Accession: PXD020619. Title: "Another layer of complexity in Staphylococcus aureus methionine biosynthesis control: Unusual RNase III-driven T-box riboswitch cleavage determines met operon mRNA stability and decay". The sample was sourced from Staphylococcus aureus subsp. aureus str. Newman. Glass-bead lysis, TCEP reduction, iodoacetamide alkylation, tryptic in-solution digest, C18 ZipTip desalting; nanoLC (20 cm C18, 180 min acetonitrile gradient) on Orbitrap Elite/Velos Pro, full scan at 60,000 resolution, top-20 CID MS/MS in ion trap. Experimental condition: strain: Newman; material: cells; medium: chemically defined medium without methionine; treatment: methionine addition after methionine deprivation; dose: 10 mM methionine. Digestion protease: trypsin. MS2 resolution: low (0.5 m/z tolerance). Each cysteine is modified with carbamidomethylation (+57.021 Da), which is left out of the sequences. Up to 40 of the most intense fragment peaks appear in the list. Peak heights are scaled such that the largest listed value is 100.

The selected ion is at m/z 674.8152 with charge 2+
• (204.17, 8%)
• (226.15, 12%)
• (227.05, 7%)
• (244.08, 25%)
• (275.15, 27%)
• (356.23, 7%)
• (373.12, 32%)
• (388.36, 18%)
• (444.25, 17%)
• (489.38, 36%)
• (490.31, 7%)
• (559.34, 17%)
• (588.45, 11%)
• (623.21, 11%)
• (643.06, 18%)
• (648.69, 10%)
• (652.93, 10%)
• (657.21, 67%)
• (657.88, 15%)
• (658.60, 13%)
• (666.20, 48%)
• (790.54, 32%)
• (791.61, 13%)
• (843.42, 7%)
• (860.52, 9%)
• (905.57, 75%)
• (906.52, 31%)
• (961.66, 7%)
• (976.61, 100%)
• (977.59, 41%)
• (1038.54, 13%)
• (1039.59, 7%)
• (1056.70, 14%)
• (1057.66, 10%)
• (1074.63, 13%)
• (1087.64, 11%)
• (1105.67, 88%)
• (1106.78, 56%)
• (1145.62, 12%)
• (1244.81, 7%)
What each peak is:
y10: 976.61
y11: 1105.67
y9: 905.57
y11 iso1: 1106.78
parent-H2O 2+: 666.20
y10 iso1: 977.59
y5: 489.38
y8: 790.54
b3: 373.12
y9 iso1: 906.52
y3: 275.15
b2: 244.08
y4: 388.36
b4: 444.25
b5: 559.34
y8 iso1: 791.61
b10: 1074.63
b11: 1145.62
b2-H2O: 226.15
y11-H2O: 1087.64
y6: 588.45
b8: 860.52
y2: 204.17
y5 iso1: 490.31
b3-NH3: 356.23
b8-NH3: 843.42
b9: 961.66
Top hit: NEEADDSVTIAGK (0.99)
Modifications: none
Formula: C54H89N15O25
Calculated mass: 1347.6154 Da
Error: +0.3 ppm
Explained intensity: 79%
Bonds covered: 9 of 12
Taxon: Staphylococcus aureus
Neutral mass: 1347.616 Da